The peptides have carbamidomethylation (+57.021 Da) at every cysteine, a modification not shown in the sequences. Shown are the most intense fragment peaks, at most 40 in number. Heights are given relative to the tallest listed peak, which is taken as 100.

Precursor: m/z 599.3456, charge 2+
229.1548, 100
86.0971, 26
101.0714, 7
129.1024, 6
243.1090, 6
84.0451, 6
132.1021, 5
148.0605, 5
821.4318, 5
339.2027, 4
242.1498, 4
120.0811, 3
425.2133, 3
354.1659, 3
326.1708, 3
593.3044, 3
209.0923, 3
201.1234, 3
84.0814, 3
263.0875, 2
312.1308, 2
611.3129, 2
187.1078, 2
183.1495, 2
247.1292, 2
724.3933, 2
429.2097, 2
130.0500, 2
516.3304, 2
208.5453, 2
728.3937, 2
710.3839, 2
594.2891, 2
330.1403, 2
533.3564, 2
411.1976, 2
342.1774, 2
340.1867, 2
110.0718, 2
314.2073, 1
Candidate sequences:
  VSVNQSLLQPL (0.85)
Elemental formula: C53H92N14O17; Calculated mass: 1196.6765 Da; Precursor error: +0.1 ppm; Share of listed intensity explained: 75%; Cleavages seen: 4 of 10; Cleavage: one end was not made by the enzyme; Stretches of unproven order: V1-S2, V3-L7, L8-Q9
Fragment assignments: 84.0451 = immonium Q-NH3, 86.0971 = immonium L/I, 101.0714 = immonium Q, 132.1021 = y1, 187.1078 = b2, 201.1234 = internal SL, 229.1548 = y2, 242.1498 = internal LQ, 243.1090 = internal NQ, 312.1308 = internal NQS-H2O, 314.2073 = internal SLL, 330.1403 = internal NQS, 339.2027 = y3-H2O, 340.1867 = y3-NH3, 342.1774 = internal VNQ, 429.2097 = internal SVNQ, 710.3839 = b7-H2O, 728.3937 = b7

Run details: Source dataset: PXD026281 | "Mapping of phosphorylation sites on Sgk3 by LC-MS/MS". organism=Homo sapiens. Sample details: strain: HEK 293T cells (expression host); material: purified recombinant Sgk3 protein; extract: GluC digest. Peptides were produced with Glu-C as the protease. Instrument for these spectra: Q Exactive. Multiply charged fragments may be listed at their singly charged m/z, since the data were charge-deconvoluted.